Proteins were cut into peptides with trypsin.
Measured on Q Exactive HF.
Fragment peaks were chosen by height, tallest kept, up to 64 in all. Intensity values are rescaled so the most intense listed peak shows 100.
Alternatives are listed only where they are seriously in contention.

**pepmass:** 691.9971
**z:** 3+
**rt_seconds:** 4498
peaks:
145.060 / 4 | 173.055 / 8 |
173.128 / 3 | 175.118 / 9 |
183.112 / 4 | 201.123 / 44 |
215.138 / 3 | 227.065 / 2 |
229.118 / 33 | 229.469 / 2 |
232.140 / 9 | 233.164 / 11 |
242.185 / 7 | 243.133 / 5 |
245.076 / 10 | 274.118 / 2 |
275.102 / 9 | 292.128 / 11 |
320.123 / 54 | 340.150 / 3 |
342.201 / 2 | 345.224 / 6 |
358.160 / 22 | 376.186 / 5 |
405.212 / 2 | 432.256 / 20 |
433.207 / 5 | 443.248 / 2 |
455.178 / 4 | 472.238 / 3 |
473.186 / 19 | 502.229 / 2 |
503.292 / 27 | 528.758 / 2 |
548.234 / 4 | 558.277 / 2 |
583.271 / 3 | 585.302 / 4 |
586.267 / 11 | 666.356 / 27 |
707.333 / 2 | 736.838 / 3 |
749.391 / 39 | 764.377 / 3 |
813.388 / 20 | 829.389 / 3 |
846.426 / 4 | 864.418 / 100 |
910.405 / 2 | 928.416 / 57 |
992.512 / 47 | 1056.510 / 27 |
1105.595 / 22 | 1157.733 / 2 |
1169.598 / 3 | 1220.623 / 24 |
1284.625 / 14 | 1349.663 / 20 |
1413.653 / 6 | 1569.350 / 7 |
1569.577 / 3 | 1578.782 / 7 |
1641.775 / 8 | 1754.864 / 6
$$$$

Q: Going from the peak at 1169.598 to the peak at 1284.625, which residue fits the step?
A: The residue mass of aspartate (D) is 115.027, which matches the gap of 115.027.

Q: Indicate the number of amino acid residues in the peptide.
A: The peptide has 18 residues.

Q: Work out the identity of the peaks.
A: y1+ +R at 175.118; y2+ +G at 232.140; y3+ +L at 345.224; y4+ +S at 432.256; y5+ +A at 503.292; y6+ +Y at 666.356; y7+ +M(+15.99) at 813.388; y8+ +D at 928.416; y9+ +K at 1056.510; y9++ at 528.758; y10+ +L at 1169.598; y10++ at 585.302; y11+ +D at 1284.625; y12+ +E at 1413.653; y12++ at 707.333; y14+ +DI at 1641.775; y15+ +I at 1754.864; b2+ +DG at 173.055; b3+ +F at 320.123; b4+ +I at 433.207; b5+ +D at 548.234; y7-CH4SO+ at 749.391; y8-CH4SO+ at 864.418; y8-H2O+ at 910.405; y9-CH4SO+ at 992.512; y10-CH4SO+ at 1105.595; y11-CH4SO+ at 1220.623; y12-CH4SO+ at 1349.663; a2+ at 145.060; a3+ at 292.128; a4+ at 405.212; internal SL-CO at 173.128; internal SL-H2O at 183.112; internal SL at 201.123; internal IE-CO at 215.138; internal ED-H2O at 227.065; internal ID at 229.118; internal LK at 242.185; internal IE at 243.133; internal ED at 245.076; internal DIE-H2O at 340.150; internal IDI at 342.201; internal DIE at 358.160; internal FID at 376.186; internal DLKD at 472.238; internal DIED at 473.186

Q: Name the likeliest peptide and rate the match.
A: {"DGFIDIEDLKDM(+15.99)YASLGR": "99%"}

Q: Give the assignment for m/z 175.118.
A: The ion y1+ accounts for m/z 175.118: the last residue (R), charge 1+.